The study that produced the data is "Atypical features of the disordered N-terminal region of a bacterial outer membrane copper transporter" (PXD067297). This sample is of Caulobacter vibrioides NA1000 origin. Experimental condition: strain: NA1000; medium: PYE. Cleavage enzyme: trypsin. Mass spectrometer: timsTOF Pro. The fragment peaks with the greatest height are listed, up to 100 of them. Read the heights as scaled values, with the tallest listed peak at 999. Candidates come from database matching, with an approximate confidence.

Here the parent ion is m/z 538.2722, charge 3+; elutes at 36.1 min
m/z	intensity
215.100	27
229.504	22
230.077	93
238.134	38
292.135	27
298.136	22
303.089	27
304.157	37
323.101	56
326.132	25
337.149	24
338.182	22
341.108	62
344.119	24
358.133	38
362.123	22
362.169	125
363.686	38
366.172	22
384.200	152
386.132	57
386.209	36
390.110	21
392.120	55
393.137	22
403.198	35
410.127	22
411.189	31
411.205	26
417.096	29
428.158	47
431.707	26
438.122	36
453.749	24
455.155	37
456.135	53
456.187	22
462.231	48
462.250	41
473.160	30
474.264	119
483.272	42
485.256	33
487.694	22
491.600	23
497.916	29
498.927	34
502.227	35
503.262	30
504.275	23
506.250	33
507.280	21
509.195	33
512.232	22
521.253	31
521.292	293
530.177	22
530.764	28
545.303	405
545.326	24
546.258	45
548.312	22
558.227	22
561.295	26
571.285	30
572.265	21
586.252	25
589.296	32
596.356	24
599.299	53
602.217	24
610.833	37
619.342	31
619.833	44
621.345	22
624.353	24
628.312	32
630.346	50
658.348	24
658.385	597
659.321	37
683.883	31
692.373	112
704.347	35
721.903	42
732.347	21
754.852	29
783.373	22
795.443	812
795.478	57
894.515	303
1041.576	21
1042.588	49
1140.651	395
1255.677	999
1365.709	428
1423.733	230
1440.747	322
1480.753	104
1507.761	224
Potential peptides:
1. DGGQDVFVHIAAVER	0.99
PTMs: none
Formula: C70H109N21O23
Share of listed intensity explained: 71%
Bond coverage: 11 of 14
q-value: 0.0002
Species: Caulobacter vibrioides
Neutral mass: 1611.795 Da
Peptide ends: one end was not made by the enzyme
Identified fragments: 1255.68 y11, 795.44 y7, 658.39 y6, 1365.71 y12-H2O, 545.30 y5, 1140.65 y10, 1440.75 y13, 894.52 y8, 521.29 y9^2, 1423.73 y13-NH3, 384.20 int. FVH, 362.17 int. DVF, 474.26 y4, 692.37 y12^2, 1480.75 y14-NH3, 230.08 b3, 341.11 b4-NH3, 456.14 b5-NH3, 619.83 y11-NH3^2, 483.27 int. VFVH, 358.13 b4, 455.16 b5-H2O, 304.16 y2, 386.21 y3-NH3, 619.34 y11-H2O^2, 473.16 b5, 215.10 int. DV, 1041.58 y9